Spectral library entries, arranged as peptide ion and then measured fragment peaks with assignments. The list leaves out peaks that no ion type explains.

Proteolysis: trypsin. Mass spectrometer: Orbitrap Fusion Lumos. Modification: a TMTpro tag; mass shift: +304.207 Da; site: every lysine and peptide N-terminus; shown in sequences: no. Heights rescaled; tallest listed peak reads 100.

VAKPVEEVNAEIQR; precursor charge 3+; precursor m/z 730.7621
175.119 [17] [y1]
286.149 [4] [y2-NH3]
303.177 [6] [y2]
305.214 [14] [intact tag]
376.286 [12] [a1]
399.235 [3] [y3-NH3]
404.282 [34] [b1]
416.261 [18] [y3]
454.313 [49] [b3++]
475.319 [15] [b2]
504.345 [3] [internal AK]
545.302 [5] [y4]
552.375 [13] [b5++]
616.340 [5] [y5]
616.894 [9] [b6++]
681.417 [20] [b7++]
787.971 [12] [b9++]
823.490 [9] [b10++]
829.449 [18] [y7]
858.479 [12] [y12++]
888.011 [18] [b11++]
893.999 [28] [y13++]
958.492 [18] [y8]
1087.537 [16] [y9]
1266.636 [4] [y11-NH3]
1283.655 [100] [y11]
1786.992 [4] [y13]
Conf.: 99%

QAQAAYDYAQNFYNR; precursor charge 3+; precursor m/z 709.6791
136.076 [100] [immonium Y]
175.119 [12] [y1]
200.103 [15] [internal AQ]
235.108 [8] [internal AY]
251.102 [18] [internal YD-CO]
272.135 [9] [y2-NH3]
279.097 [25] [internal YD]
289.161 [15] [y2]
305.214 [9] [intact tag]
350.133 [12] [internal AYD]
405.279 [8] [a1]
421.171 [6] [internal AAYD]
433.273 [98] [b1]
435.198 [6] [y3-NH3]
452.224 [21] [y3]
476.313 [7] [a2]
487.283 [6] [b2-NH3]
504.309 [71] [b2]
582.264 [5] [y4-NH3]
599.293 [23] [y4]
604.373 [11] [a3]
632.368 [97] [b3]
675.411 [6] [a4]
686.378 [5] [b4-NH3]
696.309 [8] [y5-NH3]
703.405 [65] [b4]
713.335 [49] [y5]
746.448 [7] [a5]
757.414 [7] [b5-NH3]
774.442 [74] [b5]
824.370 [17] [y6-NH3]
841.394 [47] [y6]
895.411 [8] [y7-NH3]
912.431 [51] [y7]
937.508 [6] [b6]
1052.533 [42] [b7]
1058.473 [7] [y8-NH3]
1075.494 [36] [y8]
1173.499 [9] [y9-NH3]
1190.520 [28] [y9]
1191.523 [29] [y9 isotope]
1336.568 [4] [y10-NH3]
1353.577 [18] [y10]
1354.586 [20] [y10 isotope]
1424.630 [7] [y11]
Conf.: 99%

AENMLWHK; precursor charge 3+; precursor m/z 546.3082
110.071 [26] [immonium H]
159.092 [41] [immonium W]
294.693 [46] [y2++]
296.150 [3] [internal WH-CO]
305.214 [12] [intact tag]
324.145 [7] [internal WH]
376.252 [15] [b1]
379.220 [11] [y3-NH3++]
387.732 [7] [y3++]
451.320 [81] [y1]
477.299 [2] [a2]
505.294 [22] [b2]
570.370 [3] [y2-H2O]
588.379 [69] [y2]
591.344 [6] [a3]
602.311 [1] [b3-NH3]
619.337 [100] [b3]
722.383 [23] [a4]
750.377 [86] [b4]
774.458 [22] [y3]
835.468 [10] [a5]
863.461 [48] [b5]
887.537 [4] [y4]
1018.573 [1] [y5]
1021.543 [4] [a6]
1049.542 [7] [b6]
Conf.: 99%

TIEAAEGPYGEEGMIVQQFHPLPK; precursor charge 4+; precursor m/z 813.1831
136.075 [5] [immonium Y]
155.081 [10] [internal GP]
187.071 [6] [internal EG]
201.086 [4] [internal EA]
233.128 [27] [internal PY-CO]
261.123 [6] [internal PY]
285.134 [3] [internal FH]
316.114 [4] [internal GEE]
318.144 [8] [internal GPY]
356.193 [4] [internal VQQ]
406.261 [13] [b1]
447.186 [8] [internal EGPY]
448.286 [8] [y5++]
451.318 [8] [y1]
519.344 [17] [b2]
548.371 [100] [y2]
576.229 [5] [internal PYGEE]
633.250 [4] [internal PYGEEG]
641.371 [6] [y8-NH3++]
648.387 [45] [b3]
649.878 [7] [y8++]
650.383 [9] [y8++ isotope]
661.454 [10] [y3]
691.427 [4] [a4]
699.414 [19] [y9++]
719.424 [60] [b4]
755.953 [13] [y10++]
756.456 [15] [y10++ isotope]
758.507 [79] [y4]
790.460 [55] [b5]
821.470 [5] [y11++]
821.975 [6] [y11++ isotope]
849.984 [19] [y12++]
850.486 [27] [y12++ isotope]
891.506 [6] [a6]
895.565 [13] [y5]
914.507 [13] [y13++]
915.007 [18] [y13++ isotope]
919.502 [51] [b6]
958.517 [6] [b7-H2O]
976.525 [62] [b7]
1007.536 [12] [y15++]
1008.039 [25] [y15++ isotope]
1042.632 [6] [y6]
1236.636 [5] [b9]
Conf.: 99%